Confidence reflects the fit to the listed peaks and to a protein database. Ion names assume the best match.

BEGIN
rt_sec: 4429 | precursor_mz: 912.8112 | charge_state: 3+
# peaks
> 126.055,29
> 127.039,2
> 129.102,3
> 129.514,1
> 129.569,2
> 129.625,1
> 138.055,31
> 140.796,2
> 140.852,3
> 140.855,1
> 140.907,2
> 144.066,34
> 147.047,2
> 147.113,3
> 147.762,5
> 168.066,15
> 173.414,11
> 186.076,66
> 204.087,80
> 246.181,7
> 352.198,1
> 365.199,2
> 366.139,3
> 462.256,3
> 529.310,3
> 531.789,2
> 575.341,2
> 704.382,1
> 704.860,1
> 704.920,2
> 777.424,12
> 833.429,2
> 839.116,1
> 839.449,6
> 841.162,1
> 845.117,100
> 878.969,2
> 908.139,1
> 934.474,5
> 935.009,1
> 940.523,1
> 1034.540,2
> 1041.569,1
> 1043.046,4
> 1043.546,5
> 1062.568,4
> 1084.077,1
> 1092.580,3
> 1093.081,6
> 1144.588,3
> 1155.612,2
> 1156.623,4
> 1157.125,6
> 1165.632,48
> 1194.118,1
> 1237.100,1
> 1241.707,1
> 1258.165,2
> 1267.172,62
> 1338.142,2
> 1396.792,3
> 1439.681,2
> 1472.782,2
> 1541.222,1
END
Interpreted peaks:
mz,ion
147.113,y_1+
246.181,y_2+
462.256,y_4+
575.341,y_5+
704.382,y_6+
833.429,y_7+
934.474,y_8+
1062.568,y_9+
531.789,y_9++
529.310,b_5+
940.523,b_10+
129.102,y_1-H2O+
Likeliest peptide: GLTTRPGSGLT(hexnac)N(hexnac)IKTEEISEVK
Confidence: 0.30

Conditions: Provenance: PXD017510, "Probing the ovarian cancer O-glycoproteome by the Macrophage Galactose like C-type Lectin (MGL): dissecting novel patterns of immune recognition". Sample origin: Homo sapiens. Experimental condition: strain: OVCAR-3; material: total cell lysate; genotype: COSMC knockout (SimpleCell); medium: RPMI 1640 with 10% fetal calf serum; health: ovarian cancer; extract: VVA lectin weak affinity chromatography Tn-glycopeptide enrichment. The digest was prepared with trypsin. The fragmentation method was HCD, and the measurements were made on Orbitrap Fusion.